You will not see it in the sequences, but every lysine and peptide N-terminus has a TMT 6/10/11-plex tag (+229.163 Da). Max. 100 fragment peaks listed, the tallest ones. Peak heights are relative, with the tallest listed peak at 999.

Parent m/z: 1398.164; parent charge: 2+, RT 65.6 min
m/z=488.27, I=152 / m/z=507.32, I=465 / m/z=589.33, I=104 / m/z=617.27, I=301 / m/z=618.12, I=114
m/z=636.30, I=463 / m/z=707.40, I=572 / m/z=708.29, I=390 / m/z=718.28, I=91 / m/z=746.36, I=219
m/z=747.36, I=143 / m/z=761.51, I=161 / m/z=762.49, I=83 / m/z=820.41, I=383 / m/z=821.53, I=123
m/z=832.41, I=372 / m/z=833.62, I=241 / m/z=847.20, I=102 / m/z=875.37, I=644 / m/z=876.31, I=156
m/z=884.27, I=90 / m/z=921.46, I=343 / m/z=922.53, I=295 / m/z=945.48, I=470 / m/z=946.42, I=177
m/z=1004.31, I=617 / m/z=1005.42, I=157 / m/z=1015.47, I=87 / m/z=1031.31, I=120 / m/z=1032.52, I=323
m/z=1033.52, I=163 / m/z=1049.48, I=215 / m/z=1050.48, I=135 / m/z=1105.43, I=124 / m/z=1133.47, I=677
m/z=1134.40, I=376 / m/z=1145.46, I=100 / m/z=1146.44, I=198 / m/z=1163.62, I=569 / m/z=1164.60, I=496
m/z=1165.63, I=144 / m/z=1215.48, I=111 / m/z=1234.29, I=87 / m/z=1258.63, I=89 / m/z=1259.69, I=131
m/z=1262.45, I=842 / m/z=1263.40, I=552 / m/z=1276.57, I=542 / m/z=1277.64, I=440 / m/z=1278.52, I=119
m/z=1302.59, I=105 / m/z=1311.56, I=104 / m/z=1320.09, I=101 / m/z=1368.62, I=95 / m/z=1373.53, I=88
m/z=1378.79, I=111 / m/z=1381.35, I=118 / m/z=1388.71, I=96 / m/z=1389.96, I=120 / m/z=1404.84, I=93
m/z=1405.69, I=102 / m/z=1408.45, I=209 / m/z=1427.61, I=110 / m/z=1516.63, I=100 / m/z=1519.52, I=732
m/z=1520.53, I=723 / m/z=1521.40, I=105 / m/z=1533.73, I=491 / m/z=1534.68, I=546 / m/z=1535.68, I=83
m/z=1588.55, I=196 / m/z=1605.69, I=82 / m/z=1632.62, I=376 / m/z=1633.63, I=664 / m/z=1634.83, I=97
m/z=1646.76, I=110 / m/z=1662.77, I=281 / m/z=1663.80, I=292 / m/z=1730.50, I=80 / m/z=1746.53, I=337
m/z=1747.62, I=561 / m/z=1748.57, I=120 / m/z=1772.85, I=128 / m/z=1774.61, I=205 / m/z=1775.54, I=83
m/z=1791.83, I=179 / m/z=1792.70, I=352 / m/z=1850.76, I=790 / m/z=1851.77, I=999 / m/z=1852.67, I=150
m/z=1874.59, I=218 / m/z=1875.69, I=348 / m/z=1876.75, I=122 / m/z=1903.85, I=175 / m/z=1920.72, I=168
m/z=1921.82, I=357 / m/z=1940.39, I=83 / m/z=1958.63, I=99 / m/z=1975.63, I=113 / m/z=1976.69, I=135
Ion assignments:
- b8, 1262.45
- b10, 1519.52
- b10 M+1, 1520.53
- b7, 1133.47
- b5, 875.37
- b6, 1004.31
- y4, 707.40
- y8, 1163.62
- b8 M+1, 1263.40
- y11 M+1, 1534.68
- y9, 1276.57
- y8 M+1, 1164.60
- y11, 1533.73
- y2, 507.32
- y3, 636.30
- y9 M+1, 1277.64
- y5, 820.41
- b7 M+1, 1134.40
- b11, 1632.62
- y12^2, 832.41
- y6, 921.46
- y7-17, 1032.52
- b3, 617.27
- y12 M+1, 1663.80
- y12, 1662.77
- b4, 746.36
- y7, 1049.48
- y13, 1791.83
- y14-17, 1903.85
- y7-17 M+1, 1033.52
- b6 M+1, 1005.42
- b5 M+1, 876.31
- b2, 488.27
- y7 M+1, 1050.48
- a7, 1105.43
- y5 M+1, 821.53
- b3 M+1, 618.12
- a3, 589.33
- y10 M+1, 1405.69
- y10, 1404.84
- a4, 718.28
- y9-18, 1258.63
- b9-18, 1373.53
Top candidate: EEEEEEEEEQLNQTLAEMK
How sure: 99%
Monoisotopic mass: 2794.3108 Da
Matched intensity: 57%
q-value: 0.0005
Protein: pre-rRNA 2'-O-ribose RNA methyltransferase FTSJ3 (FTSJ3, Q8IY81)
Protein's organism: Homo sapiens
Neutral mass: 2794.313 Da
Residues the ladder does not order: E1-E2, M18-K19

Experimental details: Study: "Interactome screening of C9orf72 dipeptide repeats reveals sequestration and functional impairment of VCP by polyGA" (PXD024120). Sample organism: Homo sapiens. Conditions of this sample: strain: HEK293T; material: cells; extract: streptavidin pull-down of biotinylated proteins; mixed conditions: BioID2 alone, BioID2-polyGP, -polyGA, -polyPA, -polyGR, -polyPR, pools. Enzyme: trypsin. Instrument = Orbitrap Fusion Lumos; fragmentation = CID. Low-resolution MS/MS; allow 0.5 m/z on fragment masses.